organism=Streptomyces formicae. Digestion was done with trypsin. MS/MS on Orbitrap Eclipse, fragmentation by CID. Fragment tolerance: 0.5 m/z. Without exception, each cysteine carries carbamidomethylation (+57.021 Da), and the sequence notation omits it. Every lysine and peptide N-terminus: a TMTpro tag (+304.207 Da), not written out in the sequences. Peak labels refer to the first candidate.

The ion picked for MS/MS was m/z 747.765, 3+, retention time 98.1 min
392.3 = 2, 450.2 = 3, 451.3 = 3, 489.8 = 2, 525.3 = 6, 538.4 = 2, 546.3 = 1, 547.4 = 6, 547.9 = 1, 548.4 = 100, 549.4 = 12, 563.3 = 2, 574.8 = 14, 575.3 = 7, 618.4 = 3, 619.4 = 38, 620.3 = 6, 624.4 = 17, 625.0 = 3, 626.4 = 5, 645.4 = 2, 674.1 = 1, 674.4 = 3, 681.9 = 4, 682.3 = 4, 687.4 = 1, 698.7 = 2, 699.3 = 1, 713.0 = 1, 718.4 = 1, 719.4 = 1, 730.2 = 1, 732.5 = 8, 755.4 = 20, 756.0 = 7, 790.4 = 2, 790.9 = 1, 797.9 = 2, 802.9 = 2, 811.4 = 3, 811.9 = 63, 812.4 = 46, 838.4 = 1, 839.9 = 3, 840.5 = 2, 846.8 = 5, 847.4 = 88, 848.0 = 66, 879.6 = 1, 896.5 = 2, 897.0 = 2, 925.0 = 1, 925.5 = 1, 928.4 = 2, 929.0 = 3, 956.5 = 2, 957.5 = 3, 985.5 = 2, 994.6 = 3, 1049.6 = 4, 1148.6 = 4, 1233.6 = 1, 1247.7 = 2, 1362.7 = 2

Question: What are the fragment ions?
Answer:
451.3: y1
548.4: y2
619.4: y3
732.5: y4
994.6: y6
547.4: y7(2+)
392.3: b1
645.4: b4
1049.6: b8
525.3: b8(2+)
1148.6: b9
574.8: b9(2+)
1247.7: b10
624.4: b10(2+)
1362.7: b11
681.9: b11(2+)
755.4: b12(2+)
811.9: b13(2+)
847.4: b14(2+)
549.4: y2 13C
620.3: y3 13C

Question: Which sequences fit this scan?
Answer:
1) SPGVFEGAVVDFIAPK (firm)